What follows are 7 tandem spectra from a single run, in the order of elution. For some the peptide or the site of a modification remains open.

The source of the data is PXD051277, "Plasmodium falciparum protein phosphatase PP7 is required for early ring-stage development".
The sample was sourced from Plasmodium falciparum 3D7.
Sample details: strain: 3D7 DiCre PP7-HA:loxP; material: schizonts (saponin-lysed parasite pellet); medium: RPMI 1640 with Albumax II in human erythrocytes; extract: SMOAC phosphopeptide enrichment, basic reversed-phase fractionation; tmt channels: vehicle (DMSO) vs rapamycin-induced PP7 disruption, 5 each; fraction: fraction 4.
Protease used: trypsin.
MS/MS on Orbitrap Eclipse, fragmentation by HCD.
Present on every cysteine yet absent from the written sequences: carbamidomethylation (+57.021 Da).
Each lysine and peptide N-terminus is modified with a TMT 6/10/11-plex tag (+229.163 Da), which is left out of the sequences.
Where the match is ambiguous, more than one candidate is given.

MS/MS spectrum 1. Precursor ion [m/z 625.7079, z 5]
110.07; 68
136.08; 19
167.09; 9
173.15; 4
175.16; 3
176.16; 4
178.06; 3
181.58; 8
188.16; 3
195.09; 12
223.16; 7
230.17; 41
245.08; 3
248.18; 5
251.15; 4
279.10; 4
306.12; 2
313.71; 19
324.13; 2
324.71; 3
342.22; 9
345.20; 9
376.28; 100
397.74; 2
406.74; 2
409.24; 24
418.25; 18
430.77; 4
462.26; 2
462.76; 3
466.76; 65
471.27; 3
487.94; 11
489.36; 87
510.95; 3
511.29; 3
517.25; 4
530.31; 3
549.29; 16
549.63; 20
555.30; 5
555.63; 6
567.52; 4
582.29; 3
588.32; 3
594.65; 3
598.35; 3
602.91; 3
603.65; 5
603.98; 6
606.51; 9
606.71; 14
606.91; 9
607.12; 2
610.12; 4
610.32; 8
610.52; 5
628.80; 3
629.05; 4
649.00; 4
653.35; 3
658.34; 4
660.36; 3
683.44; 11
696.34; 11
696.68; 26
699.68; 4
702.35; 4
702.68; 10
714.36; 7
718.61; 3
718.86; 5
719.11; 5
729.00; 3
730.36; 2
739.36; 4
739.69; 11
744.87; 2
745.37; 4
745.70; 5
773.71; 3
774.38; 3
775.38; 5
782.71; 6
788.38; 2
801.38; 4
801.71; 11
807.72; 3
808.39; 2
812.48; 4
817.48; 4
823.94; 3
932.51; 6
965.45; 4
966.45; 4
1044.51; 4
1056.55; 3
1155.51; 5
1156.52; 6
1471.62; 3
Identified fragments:
| m/z | ion |
|---|---|
| 376.28 | y1 +K |
| 489.36 | y2 +I |
| 313.71 | y3++ +H |
| 683.44 | y4 +G |
| 342.22 | y4++ |
| 812.48 | y5 +E |
| 406.74 | y5++ |
| 471.27 | y6++ +E |
| 1056.55 | y7 +D |
| 610.32 | y8++ +Y |
| 345.20 | b1 +D |
| 817.48 | b3 +KD |
| 409.24 | b3++ |
| 397.74 | y5-H2O++ |
| 462.26 | y6-H2O++ |
| 167.09 | int GH-CO |
| 195.09 | int GH |
| 223.16 | int HI-CO |
| 245.08 | int DE |
| 251.15 | int HI |
| 279.10 | int DY |
| 306.12 | int EGH-H2O |
| 324.13 | int EGH |
| 530.31 | int GKD |
| 110.07 | immonium H |
| 136.08 | immonium Y |
| 230.17 | whole tag |
Candidates:
- DKDNGKDS[Phospho]DYYDEEGHIK (tentative, 50%)
- DKDNGKDSDY[Phospho]YDEEGHIK (doubtful, 30%)
- DKDNGKDSDYY[Phospho]DEEGHIK (doubtful, 10%)
The doubt is over which residue is modified.

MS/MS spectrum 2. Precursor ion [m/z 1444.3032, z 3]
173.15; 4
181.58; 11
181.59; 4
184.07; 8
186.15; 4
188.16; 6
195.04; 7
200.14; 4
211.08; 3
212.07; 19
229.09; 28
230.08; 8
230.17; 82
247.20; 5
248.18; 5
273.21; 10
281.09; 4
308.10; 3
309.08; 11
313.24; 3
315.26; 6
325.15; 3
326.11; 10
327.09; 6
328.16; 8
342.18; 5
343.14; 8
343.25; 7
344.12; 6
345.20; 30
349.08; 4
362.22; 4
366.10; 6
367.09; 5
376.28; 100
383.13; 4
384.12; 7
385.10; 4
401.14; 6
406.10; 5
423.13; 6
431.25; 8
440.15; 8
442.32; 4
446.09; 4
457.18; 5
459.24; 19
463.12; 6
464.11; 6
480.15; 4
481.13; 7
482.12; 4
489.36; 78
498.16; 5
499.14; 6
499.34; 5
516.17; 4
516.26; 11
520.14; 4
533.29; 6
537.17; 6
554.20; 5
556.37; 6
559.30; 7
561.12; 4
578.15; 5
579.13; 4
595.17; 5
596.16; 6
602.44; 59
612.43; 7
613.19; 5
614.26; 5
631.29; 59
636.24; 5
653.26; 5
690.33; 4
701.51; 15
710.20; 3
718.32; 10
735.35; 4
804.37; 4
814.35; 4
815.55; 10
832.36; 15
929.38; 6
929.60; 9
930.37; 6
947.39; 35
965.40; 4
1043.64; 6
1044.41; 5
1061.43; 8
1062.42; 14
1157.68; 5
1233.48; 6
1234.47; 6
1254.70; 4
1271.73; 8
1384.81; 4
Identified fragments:
| m/z | ion |
|---|---|
| 376.28 | y1 +K |
| 489.36 | y2 +I |
| 602.44 | y3 +I |
| 701.51 | y4 +V |
| 815.55 | y5 +N |
| 929.60 | y6 +N |
| 1043.64 | y7 +N |
| 1157.68 | y8 +N |
| 1271.73 | y9 +N |
| 1384.81 | y10 +I |
| 345.20 | b1 +D |
| 459.24 | b2 +N |
| 516.26 | b3 +G |
| 631.29 | b4 +D |
| 718.32 | b5 +S |
| 832.36 | b6 +N |
| 947.39 | b7 +D |
| 1061.43 | b8 +N |
| 1233.48 | b10 +GD |
| 1254.70 | y9-NH3 |
| 614.26 | b4-NH3 |
| 814.35 | b6-H2O |
| 929.38 | b7-H2O |
| 930.37 | b7-NH3 |
| 1044.41 | b8-NH3 |
| 431.25 | a2 |
| 690.33 | a5 |
| 804.37 | a6 |
| 229.09 | int NN |
| 230.08 | int ND |
| 328.16 | int NNV |
| 342.18 | int NNI |
| 343.14 | int NNN |
| 344.12 | int NDN |
| 401.14 | int NDNG |
| 457.18 | int NNNN |
| 230.17 | whole tag |
Candidates:
- DNGDSNDNGDNNNDNGDNNDNGDNNIINNNNNVIIK (confident, 99%)

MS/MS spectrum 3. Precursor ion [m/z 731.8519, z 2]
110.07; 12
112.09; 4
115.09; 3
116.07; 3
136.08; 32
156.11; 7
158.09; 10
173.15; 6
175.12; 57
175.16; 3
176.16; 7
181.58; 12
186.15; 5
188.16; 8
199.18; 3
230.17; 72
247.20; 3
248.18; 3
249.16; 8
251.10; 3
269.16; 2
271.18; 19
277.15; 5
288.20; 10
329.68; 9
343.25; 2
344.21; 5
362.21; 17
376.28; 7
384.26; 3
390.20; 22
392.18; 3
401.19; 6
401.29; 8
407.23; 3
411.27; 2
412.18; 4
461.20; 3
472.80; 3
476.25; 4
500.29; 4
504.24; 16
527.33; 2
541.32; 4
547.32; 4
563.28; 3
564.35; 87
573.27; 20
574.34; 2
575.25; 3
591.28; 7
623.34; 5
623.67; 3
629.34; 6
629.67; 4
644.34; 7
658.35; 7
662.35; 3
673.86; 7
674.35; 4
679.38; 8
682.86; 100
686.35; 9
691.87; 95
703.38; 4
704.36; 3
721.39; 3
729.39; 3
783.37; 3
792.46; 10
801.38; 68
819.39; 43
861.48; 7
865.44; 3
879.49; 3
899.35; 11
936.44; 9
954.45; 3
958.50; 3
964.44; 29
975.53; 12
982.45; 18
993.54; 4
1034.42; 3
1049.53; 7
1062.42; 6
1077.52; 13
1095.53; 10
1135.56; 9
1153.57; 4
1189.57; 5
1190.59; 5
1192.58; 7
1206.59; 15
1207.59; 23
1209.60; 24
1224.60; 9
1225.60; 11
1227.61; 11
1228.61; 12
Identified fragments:
| m/z | ion |
|---|---|
| 175.12 | y1 +R |
| 288.20 | y2 +L |
| 401.29 | y3 +I |
| 564.35 | y4 +Y |
| 679.38 | y5 +D |
| 792.46 | y6 +L |
| 390.20 | b1 +C |
| 504.24 | b2 +N |
| 899.35 | b5 +S[Phospho]LD |
| 1062.42 | b6 +Y |
| 158.09 | y1-NH3 |
| 271.18 | y2-NH3 |
| 384.26 | y3-NH3 |
| 547.32 | y4-NH3 |
| 662.35 | y5-NH3 |
| 861.48 | y7-H3PO4 |
| 975.53 | y8-H3PO4 |
| 573.27 | b3-H3PO4 |
| 686.35 | b4-H3PO4 |
| 801.38 | b5-H3PO4 |
| 964.44 | b6-H3PO4 |
| 1077.52 | b7-H3PO4 |
| 362.21 | a1 |
| 476.25 | a2 |
| 1034.42 | a6 |
| 682.86 | prec-H3PO4++ |
| 249.16 | int YI-CO |
| 277.15 | int YI |
| 392.18 | int LDY |
| 112.09 | immonium R-NH3 |
| 136.08 | immonium Y |
| 230.17 | whole tag |
Candidates:
- CNS[Phospho]LDYILR (confident, 99%)

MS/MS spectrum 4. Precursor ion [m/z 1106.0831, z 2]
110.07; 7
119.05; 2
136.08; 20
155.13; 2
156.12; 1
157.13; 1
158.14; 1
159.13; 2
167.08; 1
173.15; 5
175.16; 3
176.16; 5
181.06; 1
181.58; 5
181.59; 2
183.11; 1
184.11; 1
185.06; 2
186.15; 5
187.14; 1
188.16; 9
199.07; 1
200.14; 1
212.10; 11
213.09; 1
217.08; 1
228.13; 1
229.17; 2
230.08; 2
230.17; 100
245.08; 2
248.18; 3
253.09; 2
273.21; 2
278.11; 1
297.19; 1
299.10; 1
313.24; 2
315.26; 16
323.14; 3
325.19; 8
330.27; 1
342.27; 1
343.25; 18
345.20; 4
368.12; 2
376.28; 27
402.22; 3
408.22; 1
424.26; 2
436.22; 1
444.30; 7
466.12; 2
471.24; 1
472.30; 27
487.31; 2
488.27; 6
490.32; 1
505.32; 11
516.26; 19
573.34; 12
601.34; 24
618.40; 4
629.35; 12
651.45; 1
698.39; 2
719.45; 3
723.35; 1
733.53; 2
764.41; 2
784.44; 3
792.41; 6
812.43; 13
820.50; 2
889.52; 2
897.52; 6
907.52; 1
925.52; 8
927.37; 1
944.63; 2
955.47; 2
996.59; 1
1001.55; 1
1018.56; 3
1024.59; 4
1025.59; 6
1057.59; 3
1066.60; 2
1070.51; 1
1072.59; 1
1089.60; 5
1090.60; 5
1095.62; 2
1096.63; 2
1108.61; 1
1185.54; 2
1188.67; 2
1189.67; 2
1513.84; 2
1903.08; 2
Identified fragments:
| m/z | ion |
|---|---|
| 376.28 | y1 +K |
| 505.32 | y2 +E |
| 618.40 | y3 +I |
| 719.45 | y4 +T |
| 820.50 | y5 +T |
| 343.25 | b1 +I |
| 472.30 | b2 +E |
| 601.34 | b3 +E |
| 698.39 | b4 +P |
| 812.43 | b5 +N |
| 925.52 | b6 +L |
| 1024.59 | b7 +V |
| 1095.62 | b8 +A |
| 487.31 | y2-H2O |
| 889.52 | y6-H3PO4 |
| 1018.56 | y7-H3PO4 |
| 1089.60 | y8-H3PO4 |
| 1188.67 | y9-H3PO4 |
| 315.26 | a1 |
| 444.30 | a2 |
| 573.34 | a3 |
| 784.44 | a5 |
| 897.52 | a6 |
| 996.59 | a7 |
| 325.19 | int PNL |
| 424.26 | int PNLV |
| 230.17 | whole tag |
| 1090.60 | y8-H3PO4 iso1 |
| 1096.63 | b8 iso1 |
| 1189.67 | y9-H3PO4 iso1 |
Candidates:
- IEEPNLVAES[Phospho]TTIEK (fairly confident, 95%)

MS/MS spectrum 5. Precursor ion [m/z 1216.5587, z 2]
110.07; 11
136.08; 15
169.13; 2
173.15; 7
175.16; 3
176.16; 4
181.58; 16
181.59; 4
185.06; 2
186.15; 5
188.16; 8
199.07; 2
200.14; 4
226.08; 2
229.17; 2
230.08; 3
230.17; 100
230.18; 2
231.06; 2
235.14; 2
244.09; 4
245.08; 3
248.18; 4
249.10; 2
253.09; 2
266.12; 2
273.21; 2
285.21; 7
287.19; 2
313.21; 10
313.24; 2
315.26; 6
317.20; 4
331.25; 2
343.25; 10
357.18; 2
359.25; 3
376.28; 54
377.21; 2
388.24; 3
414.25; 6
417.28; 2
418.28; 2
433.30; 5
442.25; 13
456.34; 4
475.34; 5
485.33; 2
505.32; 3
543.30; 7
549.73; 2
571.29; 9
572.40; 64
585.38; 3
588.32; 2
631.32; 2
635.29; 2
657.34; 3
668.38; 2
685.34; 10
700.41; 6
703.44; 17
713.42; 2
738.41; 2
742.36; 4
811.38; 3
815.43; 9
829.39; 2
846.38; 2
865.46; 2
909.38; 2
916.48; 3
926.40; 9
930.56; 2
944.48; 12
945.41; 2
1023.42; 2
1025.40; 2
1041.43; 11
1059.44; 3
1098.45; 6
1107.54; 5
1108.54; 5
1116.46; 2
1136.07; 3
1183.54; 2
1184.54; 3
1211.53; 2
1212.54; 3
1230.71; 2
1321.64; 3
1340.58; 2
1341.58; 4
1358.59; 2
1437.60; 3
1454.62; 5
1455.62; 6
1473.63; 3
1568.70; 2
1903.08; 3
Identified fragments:
| m/z | ion |
|---|---|
| 376.28 | y1 +K |
| 475.34 | y2 +V |
| 572.40 | y3 +P |
| 703.44 | y4 +M |
| 930.56 | y6 +NI |
| 377.21 | b1 +M[Oxidation] |
| 635.29 | b3 +EE |
| 359.25 | y1-NH3 |
| 442.25 | b2-CH4SO |
| 571.29 | b3-CH4SO |
| 685.34 | b4-CH4SO |
| 742.36 | b5-CH4SO |
| 357.18 | int LEN |
| 230.17 | whole tag |
Candidates:
- M[Oxidation]EENGS[Phospho]DDGLENIMPVK (fairly confident, 90%)

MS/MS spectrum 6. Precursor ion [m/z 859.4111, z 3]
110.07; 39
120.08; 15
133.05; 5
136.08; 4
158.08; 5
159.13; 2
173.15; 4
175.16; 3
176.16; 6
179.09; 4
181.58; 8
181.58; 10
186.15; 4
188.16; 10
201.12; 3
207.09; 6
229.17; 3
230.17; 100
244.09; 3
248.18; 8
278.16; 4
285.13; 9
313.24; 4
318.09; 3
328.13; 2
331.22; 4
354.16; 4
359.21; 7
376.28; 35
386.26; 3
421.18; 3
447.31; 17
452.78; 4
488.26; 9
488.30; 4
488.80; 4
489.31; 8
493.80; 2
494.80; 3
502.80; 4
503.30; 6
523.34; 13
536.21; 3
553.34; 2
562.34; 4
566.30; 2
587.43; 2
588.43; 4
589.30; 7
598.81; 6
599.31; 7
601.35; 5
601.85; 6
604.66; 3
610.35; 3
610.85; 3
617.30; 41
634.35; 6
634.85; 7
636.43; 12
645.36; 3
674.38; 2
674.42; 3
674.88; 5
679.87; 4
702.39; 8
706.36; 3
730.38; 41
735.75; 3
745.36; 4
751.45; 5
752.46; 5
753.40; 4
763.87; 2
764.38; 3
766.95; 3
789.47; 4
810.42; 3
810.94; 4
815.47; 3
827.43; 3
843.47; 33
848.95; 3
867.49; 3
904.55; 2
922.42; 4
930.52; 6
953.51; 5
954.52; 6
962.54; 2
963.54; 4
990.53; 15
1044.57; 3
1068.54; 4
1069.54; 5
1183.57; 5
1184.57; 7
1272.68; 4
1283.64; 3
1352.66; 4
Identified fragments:
| m/z | ion |
|---|---|
| 376.28 | y1 +K |
| 523.34 | y2 +F |
| 636.43 | y3 +L |
| 751.45 | y4 +D |
| 953.51 | y6 +SD |
| 1068.54 | y7 +D |
| 1183.57 | y8 +D |
| 359.21 | b1 +E |
| 488.26 | b2 +E |
| 617.30 | b3 +E |
| 730.38 | b4 +I |
| 843.47 | b5 +I |
| 990.53 | b6 +F |
| 598.81 | b8-H3PO4++ |
| 331.22 | a1 |
| 589.30 | a3 |
| 702.39 | a4 |
| 815.47 | a5 |
| 962.54 | a6 |
| 318.09 | int DDS |
| 110.07 | immonium H |
| 120.08 | immonium F |
| 230.17 | whole tag |
| 599.31 | b8-H3PO4++ iso1 |
| 954.52 | y6 iso1 |
| 1184.57 | y8 iso1 |
Candidates:
- EEEIIFHS[Phospho]VDDSDDLFK (confident, 99%)

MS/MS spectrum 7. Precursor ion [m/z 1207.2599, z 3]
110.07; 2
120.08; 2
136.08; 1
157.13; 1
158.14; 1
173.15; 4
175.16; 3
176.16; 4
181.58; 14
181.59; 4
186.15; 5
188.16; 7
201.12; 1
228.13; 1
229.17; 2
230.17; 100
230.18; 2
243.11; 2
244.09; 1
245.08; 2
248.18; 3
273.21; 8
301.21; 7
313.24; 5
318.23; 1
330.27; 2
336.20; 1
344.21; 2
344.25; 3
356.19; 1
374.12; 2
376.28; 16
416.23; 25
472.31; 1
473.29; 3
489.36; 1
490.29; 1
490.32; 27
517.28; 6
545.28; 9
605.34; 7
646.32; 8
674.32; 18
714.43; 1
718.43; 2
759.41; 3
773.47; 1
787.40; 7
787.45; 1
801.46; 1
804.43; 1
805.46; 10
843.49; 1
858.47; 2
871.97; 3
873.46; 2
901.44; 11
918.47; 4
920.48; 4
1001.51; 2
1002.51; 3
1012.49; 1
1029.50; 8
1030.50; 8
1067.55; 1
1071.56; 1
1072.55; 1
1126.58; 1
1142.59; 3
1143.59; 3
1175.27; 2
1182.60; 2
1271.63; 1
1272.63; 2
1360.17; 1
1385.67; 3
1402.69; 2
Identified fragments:
| m/z | ion |
|---|---|
| 376.28 | y1 +K |
| 490.32 | y2 +N |
| 605.34 | y3 +D |
| 718.43 | y4 +L |
| 805.46 | y5 +S |
| 920.48 | y6 +D |
| 1067.55 | y7 +F |
| 1360.17 | y19++ |
| 301.21 | b1 +A |
| 416.23 | b2 +D |
| 545.28 | b3 +E |
| 674.32 | b4 +E |
| 787.40 | b5 +L |
| 901.44 | b6 +N |
| 1029.50 | b7 +Q |
| 1142.59 | b8 +I |
| 1271.63 | b9 +E |
| 1385.67 | b10 +N |
| 871.97 | b11++ +K |
| 472.31 | y2-H2O |
| 473.29 | y2-NH3 |
| 787.45 | y5-H2O |
| 1402.69 | b21-H3PO4++ |
| 273.21 | a1 |
| 517.28 | a3 |
| 646.32 | a4 |
| 759.41 | a5 |
| 873.46 | a6 |
| 1001.51 | a7 |
| 201.12 | int LS |
| 228.13 | int LN |
| 243.11 | int NQ |
| 244.09 | int EN |
| 245.08 | int DE |
| 356.19 | int LNQ |
| 374.12 | int DEE |
| 714.43 | int IENK |
| 120.08 | immonium F |
| 230.17 | whole tag |
| 1030.50 | b7 iso1 |
| 1143.59 | b8 iso1 |
Candidates:
- ADEELNQIENKLSES[Phospho]AENFDSLDNK (tentative, 55%)
- ADEELNQIENKLS[Phospho]ESAENFDSLDNK (tentative, 40%)
The doubt is over which residue is modified.